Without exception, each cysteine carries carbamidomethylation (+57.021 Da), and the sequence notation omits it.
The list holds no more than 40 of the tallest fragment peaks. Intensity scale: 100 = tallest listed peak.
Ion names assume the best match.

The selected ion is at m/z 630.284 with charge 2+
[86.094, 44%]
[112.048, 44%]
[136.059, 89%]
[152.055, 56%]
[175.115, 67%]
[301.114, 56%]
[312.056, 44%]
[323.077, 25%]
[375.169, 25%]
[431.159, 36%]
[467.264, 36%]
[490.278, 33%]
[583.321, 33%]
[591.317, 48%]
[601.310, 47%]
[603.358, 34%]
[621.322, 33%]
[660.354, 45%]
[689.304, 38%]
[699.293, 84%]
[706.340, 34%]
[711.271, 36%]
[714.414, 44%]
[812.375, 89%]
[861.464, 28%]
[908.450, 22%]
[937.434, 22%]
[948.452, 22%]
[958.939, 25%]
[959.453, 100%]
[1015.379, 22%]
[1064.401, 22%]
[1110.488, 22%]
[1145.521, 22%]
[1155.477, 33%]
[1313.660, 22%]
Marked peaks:
699.29 → y5
812.38 → y6
959.45 → y7
1145.52 → y9
301.11 → b3
601.31 → y5-98
714.41 → y6-98
861.46 → y7-98
431.16 → b4-17
86.09 → immonium L/I
Top hit: NGEFIEIT[Phospho]EK
Reliability: 0.90
Formula: C52H83N12O22P | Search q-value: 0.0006 | Protein: Alkyl hydroperoxide reductase C (ahpC, P0AE10) | Species: Escherichia coli | Neutral mass: 1258.553 Da | Order taken from the database: G2-E3, E6-K10

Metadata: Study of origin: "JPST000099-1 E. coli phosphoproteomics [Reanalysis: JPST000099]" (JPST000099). Organism: Escherichia coli. Conditions of this sample: extract: phosphopeptide enrichment. Enzymatic digestion was performed using trypsin. MS used: TripleTOF 5600.